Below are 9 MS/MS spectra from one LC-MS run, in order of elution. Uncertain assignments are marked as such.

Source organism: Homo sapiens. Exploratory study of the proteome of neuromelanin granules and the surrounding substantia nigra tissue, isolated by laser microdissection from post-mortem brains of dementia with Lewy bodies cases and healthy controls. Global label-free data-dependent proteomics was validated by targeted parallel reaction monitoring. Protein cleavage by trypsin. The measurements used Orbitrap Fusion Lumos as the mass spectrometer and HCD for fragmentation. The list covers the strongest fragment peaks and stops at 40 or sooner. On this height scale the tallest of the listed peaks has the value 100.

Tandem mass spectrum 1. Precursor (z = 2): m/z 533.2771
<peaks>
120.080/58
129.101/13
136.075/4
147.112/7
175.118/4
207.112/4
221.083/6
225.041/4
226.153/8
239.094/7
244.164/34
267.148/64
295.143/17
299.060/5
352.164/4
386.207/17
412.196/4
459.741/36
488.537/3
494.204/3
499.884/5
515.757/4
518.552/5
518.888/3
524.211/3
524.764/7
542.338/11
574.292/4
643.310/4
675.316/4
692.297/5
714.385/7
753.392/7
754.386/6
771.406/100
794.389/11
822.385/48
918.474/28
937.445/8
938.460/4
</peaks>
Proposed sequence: FFGGDR[Methyl]GAPK (confidence 85%) or something else (confidence 15%)
Calculated monoisotopic mass: 1064.5403 Da
Bond coverage: 6 of 9
Stretches of unproven order: G4-D5, R6-A8
Assignments:
immonium F 120.08
y(1)-H2O 129.10
y(1) 147.11
y(2)-H2O 226.15
y(2) 244.16
a(2) 267.15
b(2) 295.14
b(3) 352.16
y(8)²⁺ 386.21
y(9)²⁺ 459.74
b(5) 524.21
parent-NH3²⁺ 524.76
y(5) 542.34
y(7) 714.39
y(8)-H2O 753.39
y(8)-NH3 754.39
y(8) 771.41
a(8) 794.39
b(8) 822.39
y(9) 918.47

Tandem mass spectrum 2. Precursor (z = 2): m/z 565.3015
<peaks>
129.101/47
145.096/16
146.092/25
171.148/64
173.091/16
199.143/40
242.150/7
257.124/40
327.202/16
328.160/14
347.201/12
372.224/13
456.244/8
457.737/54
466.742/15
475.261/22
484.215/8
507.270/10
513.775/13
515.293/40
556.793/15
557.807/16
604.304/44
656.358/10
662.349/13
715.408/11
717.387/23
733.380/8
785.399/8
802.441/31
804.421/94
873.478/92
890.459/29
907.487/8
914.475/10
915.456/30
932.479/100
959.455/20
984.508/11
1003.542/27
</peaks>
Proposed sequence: [Carbamidomethyl]-AQASSIPVGSR (confidence 40%) or something else (confidence 60%)
Assignments:
b(2) 257.12
b(3) 328.16
b(5)-H2O 484.22
y(5) 515.29
y(7) 715.41
y(8) 802.44
y(9) 873.48
y(10)-NH3 984.51

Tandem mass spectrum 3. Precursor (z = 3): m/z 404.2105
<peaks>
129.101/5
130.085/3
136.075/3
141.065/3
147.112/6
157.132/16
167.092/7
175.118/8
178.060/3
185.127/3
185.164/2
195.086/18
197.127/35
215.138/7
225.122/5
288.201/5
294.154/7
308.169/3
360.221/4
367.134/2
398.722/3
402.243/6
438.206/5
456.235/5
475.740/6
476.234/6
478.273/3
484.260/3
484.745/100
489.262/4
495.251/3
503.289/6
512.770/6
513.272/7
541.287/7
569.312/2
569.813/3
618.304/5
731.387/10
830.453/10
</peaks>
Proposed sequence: ELGDH[Carbamidomethyl]VTNLR (confidence 70%) or something else (confidence 30%)
Assignments:
y(1) 175.12
a(2) 215.14
b(2)-H2O 225.12
y(2) 288.20
int(H[Carbamidomethyl]V) 294.15
int(GDH[Carbamidomethyl]) 367.13
y(6)²⁺ 398.72
y(3) 402.24
y(7)²⁺ 456.24
y(8)-H2O²⁺ 475.74
y(8)-NH3²⁺ 476.23
y(8)²⁺ 484.75
y(4) 503.29
y(9)²⁺ 541.29

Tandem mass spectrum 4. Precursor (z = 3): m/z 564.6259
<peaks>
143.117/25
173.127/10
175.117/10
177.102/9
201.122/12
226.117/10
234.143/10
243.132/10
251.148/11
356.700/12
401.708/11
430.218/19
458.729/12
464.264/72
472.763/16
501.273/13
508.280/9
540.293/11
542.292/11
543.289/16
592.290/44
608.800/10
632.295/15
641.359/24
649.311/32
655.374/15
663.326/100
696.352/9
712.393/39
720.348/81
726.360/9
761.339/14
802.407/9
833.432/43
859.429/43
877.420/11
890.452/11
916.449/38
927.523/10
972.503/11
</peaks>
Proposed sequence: [Carbamidomethyl]-KADIGVAM[Oxidation]GIAGSDVSK (confidence 25%) or K[Carbamidomethyl]ADIGVAM[Oxidation]GIAGSDVSK (confidence 10%) or KAD[Carbamidomethyl]IGVAM[Oxidation]GIAGSDVSK (confidence 5%) or something else (confidence 60%)
The fragments leave the site open.
Assignments (top candidate):
y(2) 234.14
b(7)²⁺ 356.70
b(8)²⁺ 430.22
b(9)²⁺ 458.73
b(5) 542.29
parent-CH4SO³⁺ 543.29
y(6) 592.29
b(6) 641.36
y(7) 663.33
b(7) 712.39
y(9) 833.43
b(8) 859.43
b(9) 916.45

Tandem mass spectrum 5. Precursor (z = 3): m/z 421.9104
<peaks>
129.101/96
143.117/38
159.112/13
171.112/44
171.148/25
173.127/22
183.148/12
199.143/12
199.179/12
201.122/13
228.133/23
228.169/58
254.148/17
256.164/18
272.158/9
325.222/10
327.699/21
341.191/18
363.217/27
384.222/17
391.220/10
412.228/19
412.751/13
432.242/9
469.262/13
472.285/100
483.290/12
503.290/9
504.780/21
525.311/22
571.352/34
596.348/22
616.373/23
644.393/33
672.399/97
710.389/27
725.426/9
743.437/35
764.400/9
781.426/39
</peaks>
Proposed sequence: unidentified

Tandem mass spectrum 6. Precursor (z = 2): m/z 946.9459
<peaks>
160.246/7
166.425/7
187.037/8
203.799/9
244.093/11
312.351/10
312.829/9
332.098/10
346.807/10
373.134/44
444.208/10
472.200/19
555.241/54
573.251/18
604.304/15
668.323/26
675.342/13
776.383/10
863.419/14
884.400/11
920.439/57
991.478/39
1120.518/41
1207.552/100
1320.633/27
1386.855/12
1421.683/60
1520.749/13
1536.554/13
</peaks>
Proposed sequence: [Carbamidomethyl]-ADEVTLSEAGSTAGAAETR (confidence 70%) or something else (confidence 30%)
Assignments:
b(2) 244.09
b(3) 373.13
a(4) 444.21
b(4) 472.20
b(5)-H2O 555.24
b(5) 573.25
y(6) 604.30
b(6)-H2O 668.32
y(7) 675.34
y(8) 776.38
y(9) 863.42
b(8)-H2O 884.40
y(10) 920.44
y(11) 991.48
y(12) 1120.52
y(13) 1207.55
y(14) 1320.63
y(15) 1421.68
y(16) 1520.75

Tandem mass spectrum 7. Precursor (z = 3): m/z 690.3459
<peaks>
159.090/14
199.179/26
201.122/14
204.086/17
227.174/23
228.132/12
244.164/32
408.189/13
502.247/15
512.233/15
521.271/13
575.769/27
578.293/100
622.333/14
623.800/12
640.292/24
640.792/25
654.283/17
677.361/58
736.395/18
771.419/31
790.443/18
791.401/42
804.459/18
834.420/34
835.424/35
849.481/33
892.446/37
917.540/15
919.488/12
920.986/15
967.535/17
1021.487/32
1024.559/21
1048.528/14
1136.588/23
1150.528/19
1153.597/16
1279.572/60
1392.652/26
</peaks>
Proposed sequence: [Carbamidomethyl]-FRSETITEEELVGLM[Oxidation]NK (confidence 30%) or FRSE[Carbamidomethyl]TITEEELVGLM[Oxidation]NK (confidence 15%) or something else (confidence 55%)
The fragments leave the site open.
Assignments (top candidate):
y(3) 408.19
b(8)-H2O²⁺ 502.25
y(4) 521.27
b(9)²⁺ 575.77
y(5) 578.29
b(10)²⁺ 640.29
b(10)²⁺ isotope 640.79
y(6) 677.36
y(7) 790.44
b(6) 791.40
b(7) 892.45
y(8) 919.49
b(8) 1021.49
y(9) 1048.53
b(9) 1150.53
b(10) 1279.57
b(11) 1392.65

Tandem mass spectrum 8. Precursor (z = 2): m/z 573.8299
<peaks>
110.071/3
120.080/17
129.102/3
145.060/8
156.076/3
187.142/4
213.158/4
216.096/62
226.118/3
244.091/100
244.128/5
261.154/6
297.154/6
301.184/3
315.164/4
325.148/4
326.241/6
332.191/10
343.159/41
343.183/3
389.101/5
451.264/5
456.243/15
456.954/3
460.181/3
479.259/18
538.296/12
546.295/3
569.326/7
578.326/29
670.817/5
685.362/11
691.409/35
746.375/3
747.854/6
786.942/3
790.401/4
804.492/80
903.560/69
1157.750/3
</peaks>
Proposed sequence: [Carbamidomethyl]-DAVLLVFANK (confidence 65%) or D[Carbamidomethyl]AVLLVFANK (confidence 10%) or something else (confidence 25%)
The fragments leave the site open.
Assignments (top candidate):
immonium F 120.08
y(1)-H2O 129.10
a(1) 145.06
int(VL) 213.16
a(2) 216.10
b(2) 244.09
y(2)-NH3 244.13
y(2) 261.15
a(3) 315.16
b(3)-H2O 325.15
int(VLL) 326.24
y(3) 332.19
b(3) 343.16
b(4) 456.24
y(4) 479.26
b(5) 569.33
y(5) 578.33
y(6) 691.41
y(7) 804.49
y(8) 903.56

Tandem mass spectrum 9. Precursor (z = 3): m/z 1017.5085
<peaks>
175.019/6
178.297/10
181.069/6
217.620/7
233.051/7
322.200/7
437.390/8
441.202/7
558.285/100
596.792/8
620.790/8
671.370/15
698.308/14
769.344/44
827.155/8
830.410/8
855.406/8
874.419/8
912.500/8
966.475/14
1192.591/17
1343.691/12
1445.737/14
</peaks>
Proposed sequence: [Carbamidomethyl]-SPQAQEAPVNIDEGLTGC[Carbamidomethyl]TIQLLPAQDK (confidence 35%) or something else (confidence 65%)
Assignments:
y(5) 558.29
y(6) 671.37
b(6) 698.31
b(7) 769.34
b(11) 1192.59
y(12) 1343.69